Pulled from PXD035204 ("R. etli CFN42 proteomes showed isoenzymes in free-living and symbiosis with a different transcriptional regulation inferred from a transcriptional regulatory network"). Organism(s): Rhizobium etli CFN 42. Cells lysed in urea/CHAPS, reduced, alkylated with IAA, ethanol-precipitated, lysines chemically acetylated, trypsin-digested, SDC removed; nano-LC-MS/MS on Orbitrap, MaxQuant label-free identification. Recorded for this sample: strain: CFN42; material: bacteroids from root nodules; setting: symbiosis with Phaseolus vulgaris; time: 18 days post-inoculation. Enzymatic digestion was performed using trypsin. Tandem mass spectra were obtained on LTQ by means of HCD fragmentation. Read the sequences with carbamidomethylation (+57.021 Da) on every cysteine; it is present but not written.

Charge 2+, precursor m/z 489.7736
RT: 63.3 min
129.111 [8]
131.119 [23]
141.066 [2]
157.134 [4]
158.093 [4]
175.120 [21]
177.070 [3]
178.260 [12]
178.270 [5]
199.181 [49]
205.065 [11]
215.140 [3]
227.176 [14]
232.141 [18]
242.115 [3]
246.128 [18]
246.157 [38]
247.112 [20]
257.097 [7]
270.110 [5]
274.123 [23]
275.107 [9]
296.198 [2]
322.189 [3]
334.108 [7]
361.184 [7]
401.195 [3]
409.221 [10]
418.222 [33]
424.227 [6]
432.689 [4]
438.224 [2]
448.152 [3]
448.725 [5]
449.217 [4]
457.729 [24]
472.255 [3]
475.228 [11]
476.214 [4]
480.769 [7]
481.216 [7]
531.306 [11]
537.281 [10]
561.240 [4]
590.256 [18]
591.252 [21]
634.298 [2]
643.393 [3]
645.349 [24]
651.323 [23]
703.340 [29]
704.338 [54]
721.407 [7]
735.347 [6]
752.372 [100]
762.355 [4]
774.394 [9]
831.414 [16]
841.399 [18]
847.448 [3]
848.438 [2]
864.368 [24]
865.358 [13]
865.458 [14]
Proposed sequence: LLTNQSFR, 99%
Modifications: none | Precursor mass error: +3.3 ppm | Explained intensity: 32% | Source protein: Adenylate/guanylate cyclase protein (cyaH, Q2K8M7) | Organism: Rhizobium etli | Observed mass: 977.533 Da | Residues the ladder does not order: none
Fragment assignments: 158.093 -> y1-NH3; 175.120 -> y1; 199.181 -> a2; 227.176 -> b2; 322.189 -> y2; 409.221 -> y3; 424.227 -> y7-H2O++; 480.769 -> prec-H2O++; 537.281 -> y4; 634.298 -> y5-NH3; 651.323 -> y5; 735.347 -> y6-NH3; 752.372 -> y6; 847.448 -> y7-H2O; 865.458 -> y7
Likely co-fragmented peptide: LCIDNDAR (2+), giving 246.157 -> y2; 274.123 -> b2; 361.184 -> y3; 475.228 -> y4; 590.256 -> y5; 703.340 -> y6